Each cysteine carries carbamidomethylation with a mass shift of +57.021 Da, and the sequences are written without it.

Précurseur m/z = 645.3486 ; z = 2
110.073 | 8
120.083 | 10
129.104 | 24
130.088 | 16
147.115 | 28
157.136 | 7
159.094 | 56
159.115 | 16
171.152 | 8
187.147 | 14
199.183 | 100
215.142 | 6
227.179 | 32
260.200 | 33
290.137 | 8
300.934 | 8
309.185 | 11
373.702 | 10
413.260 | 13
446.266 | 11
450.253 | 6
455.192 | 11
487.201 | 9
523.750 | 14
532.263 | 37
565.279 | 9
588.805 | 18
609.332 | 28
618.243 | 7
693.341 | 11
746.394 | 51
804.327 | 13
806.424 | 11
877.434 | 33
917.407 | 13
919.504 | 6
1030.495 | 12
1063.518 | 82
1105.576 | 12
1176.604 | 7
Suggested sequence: IIWMHYGELK 0.99
PTMs: none
Bonds covered: 8 of 9
Observed mass: 1288.683 Da
Annotated peaks: 110.073 immonium H, 129.104 y1-H2O, 130.088 y1-NH3, 147.115 y1, 159.094 immonium W, 199.183 a2, 227.179 b2, 260.200 y2, 373.702 y6++, 413.260 b3, 446.266 y4, 455.192 int. WMH, 487.201 int. HYGE, 523.750 y8-NH3++, 532.263 y8++, 588.805 y9++, 609.332 y5, 746.394 y6, 877.434 y7, 1030.495 b8, 1063.518 y8, 1176.604 y9

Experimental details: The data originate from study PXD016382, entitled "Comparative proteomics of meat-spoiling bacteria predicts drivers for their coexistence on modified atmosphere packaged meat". Recorded for this sample: material: bacterial cells; medium: meat simulation medium; time: exponential growth phase. Proteins were proteolysed with trypsin. MS2 spectra: HCD, acquired on Q Exactive HF-X.